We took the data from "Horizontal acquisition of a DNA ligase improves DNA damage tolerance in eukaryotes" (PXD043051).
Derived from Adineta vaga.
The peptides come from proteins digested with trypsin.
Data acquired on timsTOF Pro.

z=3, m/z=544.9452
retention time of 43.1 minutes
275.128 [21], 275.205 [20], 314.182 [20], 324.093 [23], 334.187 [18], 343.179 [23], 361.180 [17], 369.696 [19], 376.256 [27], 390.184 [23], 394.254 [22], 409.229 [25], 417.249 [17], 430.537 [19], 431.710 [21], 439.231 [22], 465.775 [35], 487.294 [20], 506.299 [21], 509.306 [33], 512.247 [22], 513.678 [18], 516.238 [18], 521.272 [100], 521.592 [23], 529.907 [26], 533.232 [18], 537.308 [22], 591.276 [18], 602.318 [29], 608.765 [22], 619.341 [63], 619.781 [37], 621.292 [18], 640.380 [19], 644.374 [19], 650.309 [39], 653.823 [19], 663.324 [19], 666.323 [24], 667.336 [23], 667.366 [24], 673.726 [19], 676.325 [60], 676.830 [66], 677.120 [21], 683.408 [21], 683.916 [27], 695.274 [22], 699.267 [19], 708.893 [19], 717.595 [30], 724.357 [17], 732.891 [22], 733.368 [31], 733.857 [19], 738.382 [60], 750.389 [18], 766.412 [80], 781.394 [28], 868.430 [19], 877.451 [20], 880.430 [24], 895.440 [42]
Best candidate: APLLNNDEFNETKK
Match probability: 99%
Lower-ranked matches: none in contention
Modified residues: none
Precursor error: -1.1 ppm
Explained intensity: 37%
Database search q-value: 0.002
Precursor neutral mass: 1631.814 Da
Cleavage: one end was not made by the enzyme
Residues whose order the peaks leave open: P2-L3, N6-D7, N10-E11
Peak labels:
ion	m/z
y6	766.412
y11(2+)+i	676.830
y5	619.341
b7	738.382
y11(2+)	676.325
y7	895.440
y10(2+)	619.781
b5	509.306
y5-NH3	602.318
y13(2+)	781.394
y3	376.256
y11-H2O(2+)	667.336
y7-H2O(2+)	439.231
y4-H2O	487.294
y2	275.205
y7-H2O	877.451
y12-NH3(2+)	724.357